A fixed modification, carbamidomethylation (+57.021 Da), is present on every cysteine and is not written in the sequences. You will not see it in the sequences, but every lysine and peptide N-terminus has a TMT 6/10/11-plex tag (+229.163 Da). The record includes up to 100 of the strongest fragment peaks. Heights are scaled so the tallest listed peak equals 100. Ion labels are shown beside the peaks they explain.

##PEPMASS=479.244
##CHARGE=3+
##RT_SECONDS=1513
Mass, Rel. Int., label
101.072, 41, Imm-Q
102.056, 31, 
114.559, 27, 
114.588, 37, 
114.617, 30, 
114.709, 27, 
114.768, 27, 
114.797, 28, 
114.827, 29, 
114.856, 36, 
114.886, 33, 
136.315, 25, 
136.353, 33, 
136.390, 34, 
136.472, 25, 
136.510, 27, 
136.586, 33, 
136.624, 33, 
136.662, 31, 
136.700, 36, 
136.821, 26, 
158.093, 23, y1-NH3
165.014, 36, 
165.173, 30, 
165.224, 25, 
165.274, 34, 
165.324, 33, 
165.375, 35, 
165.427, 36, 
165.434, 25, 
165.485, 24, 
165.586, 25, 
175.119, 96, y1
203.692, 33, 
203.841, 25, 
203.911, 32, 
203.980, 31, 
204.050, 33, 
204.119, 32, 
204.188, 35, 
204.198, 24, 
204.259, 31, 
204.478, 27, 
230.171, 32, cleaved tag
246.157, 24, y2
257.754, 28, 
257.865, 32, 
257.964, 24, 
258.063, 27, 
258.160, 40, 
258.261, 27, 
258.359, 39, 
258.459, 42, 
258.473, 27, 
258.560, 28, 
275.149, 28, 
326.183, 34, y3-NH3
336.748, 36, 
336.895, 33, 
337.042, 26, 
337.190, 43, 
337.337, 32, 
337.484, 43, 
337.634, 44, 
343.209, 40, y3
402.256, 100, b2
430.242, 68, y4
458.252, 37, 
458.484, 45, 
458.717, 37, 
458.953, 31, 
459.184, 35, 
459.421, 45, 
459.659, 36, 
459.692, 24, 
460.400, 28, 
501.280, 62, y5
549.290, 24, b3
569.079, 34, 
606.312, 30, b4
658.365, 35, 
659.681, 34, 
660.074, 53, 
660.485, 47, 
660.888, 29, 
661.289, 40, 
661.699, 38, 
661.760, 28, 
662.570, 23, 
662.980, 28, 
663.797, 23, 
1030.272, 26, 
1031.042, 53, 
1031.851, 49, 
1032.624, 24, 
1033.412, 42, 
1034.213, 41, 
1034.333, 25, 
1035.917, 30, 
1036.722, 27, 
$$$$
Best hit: TAM[Oxidation]GSNQASPAR
Confidence in the match: probable, 90%
Mods: oxidation on M3; Chemical formula: C54[13C]4H99N18[15N]O21S; Intensity explained: 17%; Cleavages seen: 8 of 11; Stretches of unproven order: T1-A2, S5-Q7

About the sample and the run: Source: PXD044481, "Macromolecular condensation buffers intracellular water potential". Derived from Mus musculus. The sample: material: primary lung fibroblasts; tmt channels: control, hypoosmotic, hyperosmotic, low temperature, high temperature (duplicates) mixed in one run. Digestion of the proteins employed trypsin. Recorded with HCD fragmentation (instrument: Q Exactive).